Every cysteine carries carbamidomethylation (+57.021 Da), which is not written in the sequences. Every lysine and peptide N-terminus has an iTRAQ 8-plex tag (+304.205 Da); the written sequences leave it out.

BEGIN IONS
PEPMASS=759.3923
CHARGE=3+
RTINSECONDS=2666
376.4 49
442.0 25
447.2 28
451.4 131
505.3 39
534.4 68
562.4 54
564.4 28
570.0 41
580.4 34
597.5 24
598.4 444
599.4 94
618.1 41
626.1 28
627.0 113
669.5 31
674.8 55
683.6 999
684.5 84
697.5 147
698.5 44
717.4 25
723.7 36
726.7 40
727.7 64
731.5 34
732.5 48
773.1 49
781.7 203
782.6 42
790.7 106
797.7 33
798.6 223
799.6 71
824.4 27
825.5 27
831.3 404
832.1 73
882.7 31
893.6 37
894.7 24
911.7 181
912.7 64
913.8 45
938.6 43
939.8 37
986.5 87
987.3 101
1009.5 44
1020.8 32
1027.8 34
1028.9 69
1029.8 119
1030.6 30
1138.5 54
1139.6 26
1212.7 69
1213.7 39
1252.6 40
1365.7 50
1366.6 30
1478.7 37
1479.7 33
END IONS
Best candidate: AGDM[Oxidation]ENAENILTVM[Oxidation]K (confidence 99%)
Modifications: oxidation on M4 and oxidation on M14
Mass error: -4.3 ppm
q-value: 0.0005
Precursor neutral mass: 2275.155 Da
Fragment annotation: 376.4 is b(1), 451.4 is y(1), 505.3 is b(7)^2, 580.4 is y(2)-H2O, 598.4 is y(2), 599.4 is y(2) M+1, 627.0 is b(9)^2, 683.6 is b(10)^2, 697.5 is y(3), 698.5 is y(3) M+1, 781.7 is b(12)-H2O^2, 790.7 is b(12)^2, 798.6 is y(4), 799.6 is y(4) M+1, 824.4 is b(5), 831.3 is b(13)-H2O^2, 893.6 is y(5)-H2O, 911.7 is y(5), 912.7 is y(5) M+1, 938.6 is b(6), 1009.5 is b(7), 1138.5 is b(8), 1139.6 is b(8) M+1, 1252.6 is b(9), 1365.7 is b(10), 1366.6 is b(10) M+1, 1478.7 is b(11), 1479.7 is b(11) M+1

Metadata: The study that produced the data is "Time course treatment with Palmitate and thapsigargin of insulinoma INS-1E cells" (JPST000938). Organism: Rattus rattus. Recorded for this sample: material: INS-1E insulinoma cells; strain: INS-1E. Enzyme used for proteolysis: trypsin. Run on LTQ Orbitrap Velos, fragmented with CID. Fragment masses are of low resolution, good to about 0.5 m/z.